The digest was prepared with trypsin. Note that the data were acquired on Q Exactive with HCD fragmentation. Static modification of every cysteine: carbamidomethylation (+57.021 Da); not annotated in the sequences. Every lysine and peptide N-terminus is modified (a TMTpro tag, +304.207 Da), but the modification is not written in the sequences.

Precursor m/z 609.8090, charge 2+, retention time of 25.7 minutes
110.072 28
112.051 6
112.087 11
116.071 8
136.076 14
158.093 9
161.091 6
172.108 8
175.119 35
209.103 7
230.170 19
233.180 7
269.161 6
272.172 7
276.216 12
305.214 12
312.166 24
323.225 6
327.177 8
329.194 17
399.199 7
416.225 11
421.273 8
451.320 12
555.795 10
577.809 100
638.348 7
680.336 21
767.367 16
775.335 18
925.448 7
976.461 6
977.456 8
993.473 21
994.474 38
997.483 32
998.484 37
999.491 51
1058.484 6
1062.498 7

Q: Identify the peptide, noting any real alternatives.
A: M[Oxidation]SYTSPGR
Posterior probability: 99%
Runners-up: none close

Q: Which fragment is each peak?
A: 175.119 y1; 329.194 y3; 416.225 y4; 680.336 y6; 767.367 y7; 158.093 y1-NH3; 312.166 y3-NH3; 399.199 y4-NH3; 638.348 b3-CH4SO; 577.809 parent-CH4SO++; 112.087 imm(R-NH3); 136.076 imm(Y); 305.214 intact tag

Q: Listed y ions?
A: y1, y3, y4, y6 and y7.